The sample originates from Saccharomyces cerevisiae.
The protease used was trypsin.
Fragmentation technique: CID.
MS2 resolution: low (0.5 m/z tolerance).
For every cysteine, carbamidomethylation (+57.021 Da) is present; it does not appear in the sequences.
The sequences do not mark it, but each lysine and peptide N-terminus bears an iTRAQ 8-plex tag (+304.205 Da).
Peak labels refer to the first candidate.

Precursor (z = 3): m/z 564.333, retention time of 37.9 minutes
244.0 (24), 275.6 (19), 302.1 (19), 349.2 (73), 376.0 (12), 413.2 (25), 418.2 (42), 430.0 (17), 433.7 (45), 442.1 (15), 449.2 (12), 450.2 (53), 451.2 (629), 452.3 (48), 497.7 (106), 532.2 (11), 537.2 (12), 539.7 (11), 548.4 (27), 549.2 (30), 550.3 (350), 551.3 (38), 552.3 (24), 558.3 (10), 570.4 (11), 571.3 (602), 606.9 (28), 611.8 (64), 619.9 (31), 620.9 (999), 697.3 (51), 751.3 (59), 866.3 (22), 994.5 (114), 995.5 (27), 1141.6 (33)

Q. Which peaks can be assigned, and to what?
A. {"451.2": "y1 +K", "550.3": "y2 +V", "697.3": "y3 +F", "349.2": "y3^2", "413.2": "y4^2 +Q", "418.2": "b1 +L", "751.3": "b3 +FW", "866.3": "b4 +D", "433.7": "b4^2", "994.5": "b5 +Q", "497.7": "b5^2", "1141.6": "b6 +F", "571.3": "b6^2", "620.9": "b7^2 +V", "611.8": "b7-H2O^2", "452.3": "y1 13C", "551.3": "y2 13C", "995.5": "b5 13C"}

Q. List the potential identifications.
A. LFWDQFVK
P(correct): 0.99

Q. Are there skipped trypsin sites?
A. Missed sites: 0.

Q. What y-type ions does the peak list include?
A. y1, y2, y3 and y4.

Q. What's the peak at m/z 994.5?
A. m/z 994.5 is due to b5, that is, the first 5 residues (LFWDQ), charge 1+.